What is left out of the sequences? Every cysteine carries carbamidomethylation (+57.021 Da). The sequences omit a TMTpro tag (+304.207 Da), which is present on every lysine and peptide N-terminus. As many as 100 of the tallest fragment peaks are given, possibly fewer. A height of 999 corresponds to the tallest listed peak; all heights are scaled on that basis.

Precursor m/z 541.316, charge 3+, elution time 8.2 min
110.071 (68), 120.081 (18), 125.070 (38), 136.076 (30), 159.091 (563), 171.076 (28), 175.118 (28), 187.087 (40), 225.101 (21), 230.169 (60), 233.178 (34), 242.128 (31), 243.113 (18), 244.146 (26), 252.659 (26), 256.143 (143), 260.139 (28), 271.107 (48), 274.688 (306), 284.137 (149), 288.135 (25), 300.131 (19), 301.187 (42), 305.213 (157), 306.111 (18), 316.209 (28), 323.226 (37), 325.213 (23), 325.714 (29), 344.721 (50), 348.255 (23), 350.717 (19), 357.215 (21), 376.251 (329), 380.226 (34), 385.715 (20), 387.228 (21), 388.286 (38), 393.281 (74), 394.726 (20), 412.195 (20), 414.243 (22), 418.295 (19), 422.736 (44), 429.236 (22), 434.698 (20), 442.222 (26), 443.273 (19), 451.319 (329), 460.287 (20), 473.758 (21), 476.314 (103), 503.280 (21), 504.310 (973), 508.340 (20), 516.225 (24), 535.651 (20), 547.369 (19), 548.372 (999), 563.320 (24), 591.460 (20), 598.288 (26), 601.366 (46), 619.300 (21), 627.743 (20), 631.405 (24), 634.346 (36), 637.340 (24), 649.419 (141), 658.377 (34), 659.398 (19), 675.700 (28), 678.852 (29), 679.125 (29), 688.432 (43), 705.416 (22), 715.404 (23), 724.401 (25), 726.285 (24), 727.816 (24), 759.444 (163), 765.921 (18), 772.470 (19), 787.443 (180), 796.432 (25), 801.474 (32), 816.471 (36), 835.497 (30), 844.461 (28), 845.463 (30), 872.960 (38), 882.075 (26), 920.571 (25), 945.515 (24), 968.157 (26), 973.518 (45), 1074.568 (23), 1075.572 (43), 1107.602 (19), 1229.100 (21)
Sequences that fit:
- AQPWWTPK | very strong
Formula: C66[13C]14H118N14[15N]4O17
Matched intensity: 69%
Backbone bonds with an ion: 7 of 7
Organism: Homo sapiens
Order not fixed by the main ion series: none
Peaks accounted for:
ion	m/z
W immonium	159.09
int. PW-CO	256.14
int. WT-CO	260.14
y2++	274.69
int. PW	284.14
int. WT	288.14
intact tag	305.21
y3-H2O++	316.21
y3++	325.21
a1	348.26
b1	376.25
int. QPW	412.20
y1	451.32
a2	476.31
b2	504.31
y2	548.37
b3	601.37
y3-H2O	631.41
y3	649.42
a4	759.44
b4	787.44
y4	835.50
b5	973.52
b6	1074.57

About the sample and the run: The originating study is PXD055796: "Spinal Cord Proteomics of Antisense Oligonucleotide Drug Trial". Sample source (organism): Homo sapiens. Proteins were subjected to digestion with trypsin. Mass spectrometer: Orbitrap Astral. Fragmentation method: HCD.